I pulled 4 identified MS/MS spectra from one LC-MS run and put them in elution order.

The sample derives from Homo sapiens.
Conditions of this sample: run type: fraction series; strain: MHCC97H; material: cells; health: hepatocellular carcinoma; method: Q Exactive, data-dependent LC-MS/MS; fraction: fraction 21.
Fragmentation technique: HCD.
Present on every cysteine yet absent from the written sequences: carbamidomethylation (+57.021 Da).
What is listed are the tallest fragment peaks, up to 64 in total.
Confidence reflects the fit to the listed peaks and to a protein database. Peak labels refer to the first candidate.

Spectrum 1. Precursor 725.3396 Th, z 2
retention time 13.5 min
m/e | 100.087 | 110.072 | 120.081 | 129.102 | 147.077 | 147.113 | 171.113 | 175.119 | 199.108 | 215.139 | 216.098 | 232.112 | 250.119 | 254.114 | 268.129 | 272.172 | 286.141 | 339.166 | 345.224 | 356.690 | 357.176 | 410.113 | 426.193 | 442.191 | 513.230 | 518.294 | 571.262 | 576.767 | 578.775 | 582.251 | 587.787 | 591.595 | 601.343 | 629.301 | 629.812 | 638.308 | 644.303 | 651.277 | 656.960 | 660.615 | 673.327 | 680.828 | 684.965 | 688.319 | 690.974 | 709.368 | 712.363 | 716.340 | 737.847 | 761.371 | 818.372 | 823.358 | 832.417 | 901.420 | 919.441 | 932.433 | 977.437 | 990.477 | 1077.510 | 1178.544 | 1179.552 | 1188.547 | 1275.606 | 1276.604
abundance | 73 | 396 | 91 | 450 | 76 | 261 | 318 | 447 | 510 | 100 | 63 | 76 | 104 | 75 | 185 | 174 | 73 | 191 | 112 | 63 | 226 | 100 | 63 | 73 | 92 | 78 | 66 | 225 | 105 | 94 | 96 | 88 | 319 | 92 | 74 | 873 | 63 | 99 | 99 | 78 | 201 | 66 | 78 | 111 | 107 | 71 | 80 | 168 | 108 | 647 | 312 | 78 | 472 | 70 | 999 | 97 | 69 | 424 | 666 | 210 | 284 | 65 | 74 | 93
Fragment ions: 175.119 [y1], 345.224 [y3], 601.343 [y6], 761.371 [y7], 919.441 [y9], 990.477 [y10], 1077.510 [y11], 1275.606 [y13], 638.308 [y13²⁺], 629.301 [y13-H2O²⁺], 254.114 [b3-H2O], 442.191 [b5-H2O], 513.230 [b6-H2O], 147.077 [a2], 716.340 [parent-H2O²⁺], 171.113 [internal-GL], 199.108 [internal-PT], 268.129 [internal-SPT-H2O], 286.141 [internal-SPT], 357.176 [internal-PTSA], 1276.604 [y13+i]
Candidate sequences: {"SSPTSASACGAQGLR": "high"}
Formula: C56H96N20O23S | Error: -2.2 ppm | Species: Homo sapiens | Observed mass: 1448.665 Da | Residues the ladder does not order: P3-T4, S7-A8, G10-Q12, G13-L14

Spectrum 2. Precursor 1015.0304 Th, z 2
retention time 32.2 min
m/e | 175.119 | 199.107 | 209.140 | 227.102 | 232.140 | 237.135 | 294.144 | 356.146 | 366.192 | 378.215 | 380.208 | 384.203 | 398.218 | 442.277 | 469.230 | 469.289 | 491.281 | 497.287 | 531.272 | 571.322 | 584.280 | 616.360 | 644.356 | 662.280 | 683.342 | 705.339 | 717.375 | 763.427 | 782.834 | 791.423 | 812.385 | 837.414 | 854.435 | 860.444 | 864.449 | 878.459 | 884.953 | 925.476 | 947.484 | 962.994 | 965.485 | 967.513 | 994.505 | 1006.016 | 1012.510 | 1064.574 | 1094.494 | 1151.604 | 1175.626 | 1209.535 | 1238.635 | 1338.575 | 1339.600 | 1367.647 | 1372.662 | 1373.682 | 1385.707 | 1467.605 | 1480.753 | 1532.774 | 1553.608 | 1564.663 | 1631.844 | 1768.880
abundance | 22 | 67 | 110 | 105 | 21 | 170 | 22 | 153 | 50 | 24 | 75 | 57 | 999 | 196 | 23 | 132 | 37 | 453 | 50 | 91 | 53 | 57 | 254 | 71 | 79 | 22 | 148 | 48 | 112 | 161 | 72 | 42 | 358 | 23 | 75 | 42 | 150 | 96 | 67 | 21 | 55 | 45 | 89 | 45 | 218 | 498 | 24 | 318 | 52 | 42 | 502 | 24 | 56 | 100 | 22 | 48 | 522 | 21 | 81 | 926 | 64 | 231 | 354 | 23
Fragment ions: 175.119 [y1], 232.140 [y2], 442.277 [y4], 571.322 [y5], 854.435 [y8], 967.513 [y9], 1064.574 [y10], 1151.604 [y11], 1238.635 [y12], 1385.707 [y13], 1532.774 [y14], 1631.844 [y15], 884.953 [y16²⁺], 398.218 [b3], 497.287 [b4], 644.356 [b5], 791.423 [b6], 878.459 [b7], 965.485 [b8], 1175.626 [b10], 683.342 [y6-NH3], 837.414 [y8-NH3], 380.208 [b3-H2O], 860.444 [b7-H2O], 947.484 [b8-H2O], 469.289 [a4], 616.360 [a5], 763.427 [a6], 1006.016 [parent-H2O²⁺], 199.107 [internal-EP-CO], 209.140 [internal-HV-CO], 227.102 [internal-EP], 237.135 [internal-HV], 356.146 [internal-EEP], 384.203 [internal-HVF], 469.230 [internal-EEPI], 531.272 [internal-HVFF]
Candidate sequences: {"FLHVFFSSPLPGEEPIGR": "high"}
Formula: C97H141N23O25 | Error: -0.3 ppm | Species: Homo sapiens | Observed mass: 2028.046 Da | Residues the ladder does not order: F1-L2, P11-E13, P15-I16
Another precursor seems to contribute: HGFELVELSPEELPEEDDDFPESTGVK, charge 3, m/z 1015.47; its peaks: 491.281 [y5], 584.280 [b5], 717.375 [y7], 864.449 [y8], 925.476 [b8], 1012.510 [b9], 1094.494 [y10], 1338.575 [y12], 1367.647 [b12], 1467.605 [y13], 1564.663 [y14]

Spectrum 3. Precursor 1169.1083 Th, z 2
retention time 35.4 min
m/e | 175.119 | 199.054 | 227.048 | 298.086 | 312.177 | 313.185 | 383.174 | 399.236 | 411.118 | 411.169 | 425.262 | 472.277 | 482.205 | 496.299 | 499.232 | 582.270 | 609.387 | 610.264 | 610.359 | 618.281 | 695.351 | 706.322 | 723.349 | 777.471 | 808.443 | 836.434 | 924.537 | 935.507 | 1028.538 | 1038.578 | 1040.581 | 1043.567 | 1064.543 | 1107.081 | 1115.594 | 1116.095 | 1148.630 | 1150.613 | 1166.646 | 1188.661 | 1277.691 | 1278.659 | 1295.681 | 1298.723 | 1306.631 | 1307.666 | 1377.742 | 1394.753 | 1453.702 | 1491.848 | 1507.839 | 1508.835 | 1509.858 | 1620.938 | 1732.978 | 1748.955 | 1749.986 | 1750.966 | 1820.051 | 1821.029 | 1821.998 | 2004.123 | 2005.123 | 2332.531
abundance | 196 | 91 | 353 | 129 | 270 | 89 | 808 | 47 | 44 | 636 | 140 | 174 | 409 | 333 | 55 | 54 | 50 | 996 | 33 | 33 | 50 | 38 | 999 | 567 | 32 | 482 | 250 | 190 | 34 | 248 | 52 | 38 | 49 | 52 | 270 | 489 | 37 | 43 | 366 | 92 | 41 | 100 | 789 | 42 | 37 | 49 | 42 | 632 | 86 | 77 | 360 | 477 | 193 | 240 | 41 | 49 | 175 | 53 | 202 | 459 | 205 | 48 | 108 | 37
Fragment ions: 175.119 [y1], 312.177 [y2], 425.262 [y3], 496.299 [y4], 609.387 [y5], 777.471 [y7], 924.537 [y8], 1038.578 [y9], 1166.646 [y10], 1295.681 [y11], 1394.753 [y12], 1507.839 [y13], 1620.938 [y14], 1748.955 [y15], 1820.051 [y16], 2004.123 [y18], 1277.691 [y11-H2O], 1278.659 [y11-NH3], 1377.742 [y12-NH3], 313.185 [internal-LAQ], 1508.835 [y13+i], 2005.123 [y18+i]
Candidate sequences: {"(ac)-CMALAQLLVEQNFPAIAIHR": "high"}
Formula: C104H169N29O28S2 | Error: -4.8 ppm | Species: Homo sapiens | Observed mass: 2336.202 Da | Residues the ladder does not order: C1-M2, A3-L4, P14-A15

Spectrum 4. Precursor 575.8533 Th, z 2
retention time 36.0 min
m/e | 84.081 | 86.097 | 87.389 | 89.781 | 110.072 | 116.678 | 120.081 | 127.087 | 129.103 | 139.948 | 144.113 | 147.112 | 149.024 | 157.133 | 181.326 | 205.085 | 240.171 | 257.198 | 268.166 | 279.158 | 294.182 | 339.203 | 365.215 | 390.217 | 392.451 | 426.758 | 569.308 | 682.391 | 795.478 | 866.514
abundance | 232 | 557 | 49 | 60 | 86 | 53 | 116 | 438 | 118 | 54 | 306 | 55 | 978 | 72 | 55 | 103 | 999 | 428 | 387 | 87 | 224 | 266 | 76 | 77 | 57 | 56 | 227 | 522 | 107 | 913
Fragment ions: 147.112 [y1], 294.182 [y2], 365.215 [y3], 569.308 [y5], 682.391 [y6], 795.478 [y7], 866.514 [y8], 129.103 [y1-H2O], 268.166 [b2-NH3], 339.203 [b3-NH3], 144.113 [a1], 257.198 [a2], 84.081 [K-NH3 immonium], 86.097 [L/I immonium], 120.081 [F immonium]
Candidate sequences: {"(carb)-KIAILGFAFK": "high"}
Formula: C57H91N13O12 | Error: +0.9 ppm | Species: Homo sapiens | Observed mass: 1149.692 Da | Residues the ladder does not order: K1-I2, G6-F7